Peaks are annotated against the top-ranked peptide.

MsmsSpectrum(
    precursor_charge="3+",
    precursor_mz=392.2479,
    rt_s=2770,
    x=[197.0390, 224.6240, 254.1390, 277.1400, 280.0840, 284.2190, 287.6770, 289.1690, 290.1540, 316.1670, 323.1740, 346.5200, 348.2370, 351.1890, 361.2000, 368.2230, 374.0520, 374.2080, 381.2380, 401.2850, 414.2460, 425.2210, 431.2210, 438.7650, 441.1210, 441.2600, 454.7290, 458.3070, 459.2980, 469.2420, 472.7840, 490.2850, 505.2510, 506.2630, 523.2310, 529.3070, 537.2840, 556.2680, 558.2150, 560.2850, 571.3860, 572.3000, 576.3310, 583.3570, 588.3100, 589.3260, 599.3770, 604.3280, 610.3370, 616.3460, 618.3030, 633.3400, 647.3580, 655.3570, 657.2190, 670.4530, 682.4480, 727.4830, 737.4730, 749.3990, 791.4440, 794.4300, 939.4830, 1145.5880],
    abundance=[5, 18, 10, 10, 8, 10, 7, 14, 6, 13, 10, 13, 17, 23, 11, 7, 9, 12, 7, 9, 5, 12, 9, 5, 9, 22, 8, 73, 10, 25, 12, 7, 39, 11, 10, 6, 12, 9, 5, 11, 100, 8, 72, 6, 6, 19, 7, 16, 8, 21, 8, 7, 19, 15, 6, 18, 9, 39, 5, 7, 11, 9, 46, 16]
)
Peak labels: 224.6240 = b4²⁺; 351.1890 = b3; 401.2850 = y3; 431.2210 = b4-NH3; 458.3070 = y4; 472.7840 = y9-NH3²⁺; 571.3860 = y5; 576.3310 = a6; 604.3280 = b6; 670.4530 = y6; 727.4830 = y7
Best hit: GRHPGVIGLLR, probability 90%
Mods: none; Formula: C52H91N19O12; Monoisotopic mass: 1173.7095 Da; Matched intensity: 39%; Bond coverage: 6 of 10; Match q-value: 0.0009; Taxon: Homo sapiens; Order taken from the database: G1-H3, L9-R11

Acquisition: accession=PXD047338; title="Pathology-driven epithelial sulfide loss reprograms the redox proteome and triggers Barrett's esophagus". The specimen is from Homo sapiens. Sample conditions: material: esophageal biopsy. enzyme=trypsin. The spectra were recorded on timsTOF Pro 2.